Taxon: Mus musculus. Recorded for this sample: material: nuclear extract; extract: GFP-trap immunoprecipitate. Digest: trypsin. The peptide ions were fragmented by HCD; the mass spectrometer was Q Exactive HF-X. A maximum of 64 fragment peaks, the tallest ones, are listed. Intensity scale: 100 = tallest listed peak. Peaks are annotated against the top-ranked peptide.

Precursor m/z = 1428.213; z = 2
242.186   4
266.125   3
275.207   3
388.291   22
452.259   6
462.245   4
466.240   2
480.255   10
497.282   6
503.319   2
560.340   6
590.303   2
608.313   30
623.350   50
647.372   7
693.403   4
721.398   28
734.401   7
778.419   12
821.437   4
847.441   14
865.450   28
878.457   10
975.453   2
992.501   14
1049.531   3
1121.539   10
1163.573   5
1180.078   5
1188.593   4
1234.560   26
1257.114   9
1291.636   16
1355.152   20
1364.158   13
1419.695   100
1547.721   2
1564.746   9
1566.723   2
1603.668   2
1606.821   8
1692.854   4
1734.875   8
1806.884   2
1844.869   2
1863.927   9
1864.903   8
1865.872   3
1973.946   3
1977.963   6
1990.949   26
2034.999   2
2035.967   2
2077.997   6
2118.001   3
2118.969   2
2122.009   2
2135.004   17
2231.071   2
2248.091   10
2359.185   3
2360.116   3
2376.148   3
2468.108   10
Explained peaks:
mz,ion
275.207,y2
388.291,y3
503.319,y4
560.340,y5
647.372,y6
734.401,y7
821.437,y8
878.457,y9
992.501,y10
1121.539,y11
1564.746,y15
1692.854,y16
1806.884,y17
1990.949,y19
2077.997,y20
2135.004,y21
2248.091,y22
2376.148,y23
1188.593,y23++
1257.114,y24++
480.255,b5
608.313,b6
721.398,b7
778.419,b8
865.450,b9
1049.531,b11
1163.573,b12
1606.821,b16
1734.875,b17
1863.927,b18
1977.963,b19
2034.999,b20
2122.009,b21
2468.108,b25
1234.560,b25++
1355.152,b27++
1547.721,y15-NH3
1973.946,y19-NH3
2118.001,y21-NH3
2231.071,y22-NH3
1180.078,y23-NH3++
1291.636,y25-H2O++
462.245,b5-H2O
590.303,b6-H2O
847.441,b9-H2O
452.259,a5
693.403,a7
1419.695,p-NH3++
242.186,internal LK
266.125,internal HQ
466.240,internal LSHQ
Best match: AALSHQLGSPSNKDSLQENGSSSGDLKK, high, 99%
Calculated monoisotopic mass: 2854.4057 Da
Intensity explained: 85%
Bonds covered: 21 of 27
Taxon: Mus musculus
Precursor neutral mass: 2854.411 Da
Order taken from the database: A1-S4, P10-S11, D14-L16